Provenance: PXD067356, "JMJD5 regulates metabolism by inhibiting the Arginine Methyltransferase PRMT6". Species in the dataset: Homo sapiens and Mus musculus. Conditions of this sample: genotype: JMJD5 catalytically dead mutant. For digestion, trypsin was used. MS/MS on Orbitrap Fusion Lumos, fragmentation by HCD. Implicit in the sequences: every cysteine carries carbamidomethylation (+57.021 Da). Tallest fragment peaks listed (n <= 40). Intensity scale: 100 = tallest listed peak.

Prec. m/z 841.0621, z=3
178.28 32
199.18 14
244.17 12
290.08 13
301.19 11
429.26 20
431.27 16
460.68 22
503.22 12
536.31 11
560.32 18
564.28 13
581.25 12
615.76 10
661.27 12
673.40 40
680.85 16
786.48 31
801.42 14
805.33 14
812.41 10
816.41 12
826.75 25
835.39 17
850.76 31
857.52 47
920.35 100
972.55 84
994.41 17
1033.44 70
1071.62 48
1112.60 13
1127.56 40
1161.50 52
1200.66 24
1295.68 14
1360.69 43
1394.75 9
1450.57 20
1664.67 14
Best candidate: SNDRNSMDIQCEVDALLERQK (prob. 0.99)
Modified residues: only the fixed ones
Theoretical neutral mass: 2520.1697 Da
Precursor error: -2.1 ppm
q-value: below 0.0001
From protein: Kinesin-like protein KIF23 (KIF23, Q02241)
Protein positions: 155-175
Measured neutral mass: 2520.164 Da
Residues the ladder does not order: S1-M7, R19-K21
Fragment ions: {"internal CE": 290.08, "y7^2": 429.26, "y3": 431.27, "b8^2": 460.68, "y9^2": 536.31, "y4": 560.32, "b10^2": 581.25, "b11^2": 661.27, "y5": 673.40, "y11^2": 680.85, "y6": 786.48, "y13^2": 801.42, "b7": 805.33, "prec-17^3": 835.39, "y7": 857.52, "b8": 920.35, "y8": 972.55, "b9": 1033.44, "y9": 1071.62, "b10": 1161.50, "y10": 1200.66, "y11": 1360.69, "b12": 1450.57, "b14": 1664.67}